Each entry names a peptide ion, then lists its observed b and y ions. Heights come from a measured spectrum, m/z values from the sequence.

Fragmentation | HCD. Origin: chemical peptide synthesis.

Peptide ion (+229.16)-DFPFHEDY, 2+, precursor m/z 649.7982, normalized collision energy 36
-----
736.387 (100) b4+
492.266 (40) b2+
589.318 (24) b3+
345.197 (16) b1+
559.261 (11) b7++
437.226 (8) b5++
182.081 (6) y1+
501.748 (6) b6++
563.210 (5) y4+
297.108 (2) y2+
873.446 (2) b5+
807.331 (1) y6+
-----

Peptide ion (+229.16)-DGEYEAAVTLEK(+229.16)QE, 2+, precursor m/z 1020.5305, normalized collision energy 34
-----
531.261 (100) b3+
345.197 (83) b1+
823.367 (75) b5+
965.441 (75) b7+
633.377 (70) y3+
894.404 (61) b6+
976.551 (48) y6+
1064.510 (44) b8+
694.325 (36) b4+
762.419 (36) y4+
882.975 (31) b12++
875.504 (25) y5+
402.219 (24) b2+
1217.694 (23) y9+
947.004 (22) b13++
1075.620 (19) y7+
1146.657 (19) y8+
1165.557 (18) b9+
1407.684 (14) b11+
1346.736 (9) y10+
1509.800 (8) y11+
1278.641 (6) b10+
1695.864 (5) y13+
276.119 (2) y2+
1638.842 (1) y12+
-----

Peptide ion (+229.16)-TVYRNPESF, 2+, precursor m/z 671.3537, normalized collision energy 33
-----
545.298 (100) b7++
432.250 (90) b5++
588.814 (56) b8++
375.229 (39) b4++
331.218 (29) b1+
253.118 (27) y2+
430.286 (27) b2+
479.214 (24) y4+
1011.489 (21) y8+
912.421 (18) y7+
593.350 (15) b3+
166.086 (11) y1+
480.777 (7) b6++
863.494 (7) b5+
593.257 (6) y5+
1089.589 (6) b7+
-----

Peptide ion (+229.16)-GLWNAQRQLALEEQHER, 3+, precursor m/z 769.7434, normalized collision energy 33
-----
175.119 (100) y1+
700.398 (53) b4+
400.276 (46) b2+
1011.485 (42) y8+
586.355 (33) b3+
869.976 (32) b13++
287.192 (30) b1+
684.391 (28) b10++
771.435 (28) b5+
569.279 (26) y4+
698.322 (26) y5+
805.454 (26) b12++
940.448 (23) y7+
1124.569 (23) y9+
528.301 (21) b7++
934.005 (21) b14++
1067.056 (19) b16++
1252.628 (19) y10+
304.162 (18) y2+
827.364 (18) y6+
899.494 (18) b6+
740.933 (16) b11++
441.220 (14) y3+
592.330 (12) b8++
648.872 (12) b9++
861.438 (7) y14++
954.477 (7) y15++
1002.534 (7) b15++
1011.019 (5) y16++
704.868 (4) y11++
-----

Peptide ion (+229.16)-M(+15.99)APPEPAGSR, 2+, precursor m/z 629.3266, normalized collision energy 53
-----
487.262 (100) y5+
175.119 (48) y1+
377.206 (20) b1+
448.243 (16) b2+
810.410 (14) y8+
713.358 (11) y7+
881.448 (11) y9+
262.151 (8) y2+
319.172 (8) y3+
390.210 (5) y4+
244.135 (4) y5++
616.305 (3) y6+
771.391 (2) b5+
-----

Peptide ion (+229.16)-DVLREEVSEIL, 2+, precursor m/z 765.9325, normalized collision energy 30
-----
643.843 (100) b9++
700.385 (86) b10++
345.197 (14) b1+
486.272 (12) b6++
1286.679 (10) b9+
245.186 (9) y2+
535.806 (9) b7++
1186.668 (8) y10+
579.322 (7) b8++
421.750 (4) b5++
444.266 (3) b2+
971.536 (3) b6+
1070.604 (3) b7+
1157.636 (3) b8+
132.102 (2) y1+
713.451 (2) b4+
1087.599 (2) y9+
-----

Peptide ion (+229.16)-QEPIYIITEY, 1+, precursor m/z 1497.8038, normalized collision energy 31
-----
860.472 (100) b5+
973.556 (81) b6+
487.271 (65) b2+
697.408 (46) b4+
1086.640 (41) b7+
358.229 (20) b1+
584.324 (16) b3+
1187.687 (14) b8+
1316.730 (12) b9+
1011.540 (1) y8+
-----

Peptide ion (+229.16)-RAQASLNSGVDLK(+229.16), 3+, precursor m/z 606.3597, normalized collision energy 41
-----
489.360 (100) y2+
604.387 (89) y3+
376.276 (82) y1+
485.785 (62) b7++
372.222 (49) b5++
557.812 (28) b9++
743.436 (24) b5+
428.764 (22) b6++
760.477 (22) y5+
529.301 (20) b8++
664.860 (20) b11++
847.509 (17) y6+
703.455 (13) y4+
970.563 (13) b7+
1114.617 (13) b9+
856.520 (11) b6+
386.271 (10) b1+
293.187 (9) b3++
457.308 (8) b2+
1328.712 (8) b11+
328.706 (7) b4++
585.367 (7) b3+
961.552 (7) y7+
193.639 (5) b1++
229.158 (3) b2++
607.346 (3) b10++
1057.595 (3) b8+
1074.636 (1) y8+
1213.685 (1) b10+
-----

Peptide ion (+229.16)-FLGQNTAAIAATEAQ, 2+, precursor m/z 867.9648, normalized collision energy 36
-----
1032.568 (100) b8+
961.530 (39) b7+
147.076 (34) y1+
218.114 (32) y2+
1145.652 (24) b9+
675.403 (21) b4+
789.446 (20) b5+
890.493 (20) b6+
490.323 (15) b2+
1216.689 (12) b10+
377.239 (11) b1+
547.344 (9) b3+
1287.726 (5) b11+
448.204 (2) y4+
347.156 (1) y3+
1388.774 (1) b12+
-----

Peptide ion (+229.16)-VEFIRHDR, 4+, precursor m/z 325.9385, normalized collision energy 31
-----
329.239 (100) b1+
348.699 (68) y5++
175.119 (63) y1+
458.281 (58) b2+
422.233 (46) y6++
427.205 (35) y3+
292.157 (32) y4++
290.146 (20) y2+
486.754 (11) y7++
214.106 (9) y3++
-----

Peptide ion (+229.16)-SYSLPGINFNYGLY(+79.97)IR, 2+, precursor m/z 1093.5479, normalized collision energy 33
-----
680.382 (100) b4+
567.298 (75) b3+
1506.714 (58) y12+
480.266 (27) b2+
317.202 (23) b1+
175.119 (21) y1+
701.338 (16) y5+
947.540 (14) b7+
1061.583 (13) b8+
834.456 (12) b6+
864.402 (11) y6+
1239.556 (11) y9+
978.444 (8) y7+
1125.513 (8) y8+
531.233 (6) y3+
1322.694 (6) b10+
1706.830 (6) y14+
753.861 (5) y12++
1208.651 (5) b9+
1485.758 (5) b11+
288.203 (4) y2+
777.434 (4) b5+
1352.640 (4) y10+
1619.798 (4) y13+
644.317 (3) y4+
1542.779 (2) b12+
1869.894 (2) y15+
-----

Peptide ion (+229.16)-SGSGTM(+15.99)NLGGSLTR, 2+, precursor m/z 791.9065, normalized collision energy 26
-----
175.119 (100) y1+
317.202 (80) b1+
993.487 (67) b8+
1266.611 (52) y13+
461.256 (48) b3+
1408.694 (45) b13+
590.326 (43) y6+
619.325 (41) b5+
880.403 (36) b7+
1307.646 (30) b12+
817.453 (28) y8+
1050.509 (28) b9+
766.360 (24) b6+
703.410 (20) y7+
1122.557 (20) y11+
374.224 (19) b2+
1194.562 (18) b11+
276.167 (15) y2+
1107.530 (14) b10+
533.304 (12) y5+
-----

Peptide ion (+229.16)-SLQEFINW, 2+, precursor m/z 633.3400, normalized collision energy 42
-----
687.387 (100) b4+
558.345 (44) b3+
834.456 (33) b5+
430.286 (28) b2+
317.202 (15) b1+
205.097 (9) y1+
319.140 (8) y2+
947.540 (2) b6+
-----